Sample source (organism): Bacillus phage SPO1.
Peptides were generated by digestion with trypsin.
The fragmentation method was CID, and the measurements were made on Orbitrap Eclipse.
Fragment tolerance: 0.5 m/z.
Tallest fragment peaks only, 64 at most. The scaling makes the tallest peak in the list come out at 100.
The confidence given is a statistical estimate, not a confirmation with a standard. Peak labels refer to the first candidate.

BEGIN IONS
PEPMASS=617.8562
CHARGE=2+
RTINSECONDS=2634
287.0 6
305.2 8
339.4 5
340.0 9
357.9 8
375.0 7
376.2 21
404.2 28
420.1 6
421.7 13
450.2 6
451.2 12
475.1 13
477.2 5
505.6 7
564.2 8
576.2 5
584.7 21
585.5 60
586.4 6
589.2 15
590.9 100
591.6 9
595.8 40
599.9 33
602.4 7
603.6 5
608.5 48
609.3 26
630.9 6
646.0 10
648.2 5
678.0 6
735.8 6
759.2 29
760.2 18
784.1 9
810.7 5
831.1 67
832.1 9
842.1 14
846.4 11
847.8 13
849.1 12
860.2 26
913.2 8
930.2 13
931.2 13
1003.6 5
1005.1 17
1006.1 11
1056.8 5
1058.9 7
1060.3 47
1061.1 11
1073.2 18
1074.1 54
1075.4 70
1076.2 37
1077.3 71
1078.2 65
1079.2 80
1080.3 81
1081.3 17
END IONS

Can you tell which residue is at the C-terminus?
Residue: arginine (R).

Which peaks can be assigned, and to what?
y3 375.0, y8 831.1, b1 404.2, b2 475.1, b5 759.2, b6 860.2, b7 931.2, b8 1060.3, y2-NH3 287.0, y3-NH3 357.9, b7-H2O 913.2, a1 376.2, b3 or y5 589.2, y6 or b4 646.0, prec-H2O^2 608.5, y8 isotope 832.1, b8 isotope 1061.1

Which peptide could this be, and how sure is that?
[TMTpro]-VANGLTAER
Assignment confidence: 0.99
Runners-up: nothing close